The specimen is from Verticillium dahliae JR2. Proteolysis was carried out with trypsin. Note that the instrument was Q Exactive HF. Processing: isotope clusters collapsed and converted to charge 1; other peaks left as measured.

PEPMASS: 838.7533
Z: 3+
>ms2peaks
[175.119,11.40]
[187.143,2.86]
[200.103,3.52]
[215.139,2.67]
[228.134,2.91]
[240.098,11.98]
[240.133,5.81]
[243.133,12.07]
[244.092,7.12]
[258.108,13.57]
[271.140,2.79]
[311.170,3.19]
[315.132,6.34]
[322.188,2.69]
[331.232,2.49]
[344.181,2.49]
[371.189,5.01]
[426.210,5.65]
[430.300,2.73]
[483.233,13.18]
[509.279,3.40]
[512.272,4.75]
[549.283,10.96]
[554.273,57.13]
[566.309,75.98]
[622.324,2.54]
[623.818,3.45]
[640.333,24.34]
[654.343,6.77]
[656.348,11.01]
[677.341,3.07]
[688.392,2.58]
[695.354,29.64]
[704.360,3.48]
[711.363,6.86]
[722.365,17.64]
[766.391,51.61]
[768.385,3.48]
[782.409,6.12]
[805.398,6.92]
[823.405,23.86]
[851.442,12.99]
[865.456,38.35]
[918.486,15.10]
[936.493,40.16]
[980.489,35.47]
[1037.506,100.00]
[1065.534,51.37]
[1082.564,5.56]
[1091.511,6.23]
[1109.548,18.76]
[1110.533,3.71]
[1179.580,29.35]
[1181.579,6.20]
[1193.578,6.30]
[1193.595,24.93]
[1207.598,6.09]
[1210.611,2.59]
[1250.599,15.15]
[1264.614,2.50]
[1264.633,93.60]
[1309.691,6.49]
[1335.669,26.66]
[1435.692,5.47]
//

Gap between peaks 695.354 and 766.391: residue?
Observed difference: 71.037. Matching residue: alanine (A). Residue mass: 71.037.

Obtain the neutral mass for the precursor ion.
Using (m/z − 1.00728) × 3, the mass is 2513.238 Da.

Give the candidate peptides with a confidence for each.
APAWQPATLEQAAAAGDVAEPFFR (98%)

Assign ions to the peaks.
1037.506	y9
1264.633	b12
566.309	y4
554.273	b5
766.391	y6
1065.534	b10
936.493	b9
865.456	y7
980.489	y8
695.354	y5
1179.580	y11
1335.669	b13
1193.595	b11
640.333	int. PATLEQ
823.405	b8
722.365	b7
918.486	b9-H2O
258.108	int. EQ
483.233	int. PAWQ
243.133	int. LE
240.098	int. EQ-H2O
175.119	y1
549.283	y4-NH3
244.092	int. AGD
805.398	b8-H2O
315.132	int. AAGD
1091.511	y10-NH3
240.133	b3
426.210	b4
512.272	int. PATLE
200.103	int. QA
704.360	b7-H2O
677.341	y5-H2O
187.143	int. TL-CO
271.140	int. QAA
322.188	y2
215.139	int. TL
344.181	int. TLE

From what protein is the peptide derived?
3-hydroxyisobutyryl-CoA hydrolase (BJF96_g6178, A0AA44WH62), residues 369 to 392; it is shared, with other genes numbering 1.